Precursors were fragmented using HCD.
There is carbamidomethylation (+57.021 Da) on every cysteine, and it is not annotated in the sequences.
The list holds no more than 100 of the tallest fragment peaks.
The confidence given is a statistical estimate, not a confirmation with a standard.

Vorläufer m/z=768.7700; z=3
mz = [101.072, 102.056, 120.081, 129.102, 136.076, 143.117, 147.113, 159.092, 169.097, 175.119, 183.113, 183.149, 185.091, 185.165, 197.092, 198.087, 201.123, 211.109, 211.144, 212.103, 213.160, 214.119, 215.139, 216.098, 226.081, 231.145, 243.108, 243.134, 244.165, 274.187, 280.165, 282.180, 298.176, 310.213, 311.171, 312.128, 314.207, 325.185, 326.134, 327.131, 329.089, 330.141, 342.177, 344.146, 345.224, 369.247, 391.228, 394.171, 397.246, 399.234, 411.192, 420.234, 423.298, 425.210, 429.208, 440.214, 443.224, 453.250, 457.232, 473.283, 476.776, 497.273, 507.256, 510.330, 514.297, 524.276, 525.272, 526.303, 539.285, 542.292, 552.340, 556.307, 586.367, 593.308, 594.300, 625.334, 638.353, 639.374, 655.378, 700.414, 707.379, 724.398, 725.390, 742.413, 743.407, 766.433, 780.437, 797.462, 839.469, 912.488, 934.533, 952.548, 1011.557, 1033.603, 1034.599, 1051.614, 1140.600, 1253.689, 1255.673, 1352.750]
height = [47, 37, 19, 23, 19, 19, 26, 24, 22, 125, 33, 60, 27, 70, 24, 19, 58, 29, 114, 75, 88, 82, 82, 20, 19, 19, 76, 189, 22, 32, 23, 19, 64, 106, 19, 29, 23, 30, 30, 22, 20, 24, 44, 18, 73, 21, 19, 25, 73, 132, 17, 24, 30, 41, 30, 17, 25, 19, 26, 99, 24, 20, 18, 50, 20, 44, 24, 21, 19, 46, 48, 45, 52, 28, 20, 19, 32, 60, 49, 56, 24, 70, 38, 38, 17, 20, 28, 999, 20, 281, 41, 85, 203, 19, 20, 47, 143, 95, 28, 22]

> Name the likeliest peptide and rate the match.
VNQSLLSPLVLEVDPNIQAVR (confidence 0.99)

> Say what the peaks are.
101.072,imm(Q)
102.056,imm(E)
175.119,y1
183.113,int(SL-H2O)
183.149,int(PL-CO)
185.091,int(SP)
185.165,int(LV-CO)
197.092,b2-NH3
198.087,int(QS-H2O)
201.123,int(SL)
211.144,int(PL)
212.103,int(PN)
213.160,int(LV)
214.119,b2
215.139,int(LE-CO)
216.098,int(QS)
243.108,int(NQ)
243.134,int(LE)
274.187,y2
280.165,int(LSP-H2O)
298.176,int(LSP)
310.213,int(PLV)
312.128,int(NQS-H2O)
314.207,int(SLL)
325.185,int(PNI)
326.134,int(EVD-H2O)
327.131,int(DPN)
330.141,int(NQS)
342.177,b3
344.146,int(EVD)
345.224,y3
397.246,int(SPLV)
399.234,y7 2+
423.298,int(PLVL)
429.208,b4
440.214,int(DPNI)
443.224,int(NQSL)
457.232,int(LEVD)
473.283,y4
497.273,y9-H2O 2+
514.297,a5
525.272,b5-NH3
542.292,b5
552.340,int(PLVLE)
586.367,y5
638.353,b6-NH3
655.378,b6
700.414,y6
724.398,b7-H2O
742.413,b7
780.437,y7-NH3
797.462,y7
839.469,b8
912.488,y8
934.533,b9-H2O
952.548,b9
1011.557,y9
1033.603,b10-H2O
1034.599,b10-H2O iso1
1051.614,b10
1140.600,y10
1253.689,y11
1352.750,y12

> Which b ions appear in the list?
b2, b3, b4, b5, b6, b7, b8, b9 and b10.

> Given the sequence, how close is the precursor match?
The mass error is +1.4 ppm, as the calculated m/z is 768.7689.

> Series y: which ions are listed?
y1, y2, y3, y4, y5, y6, y7, y8, y9, y10, y11 and y12.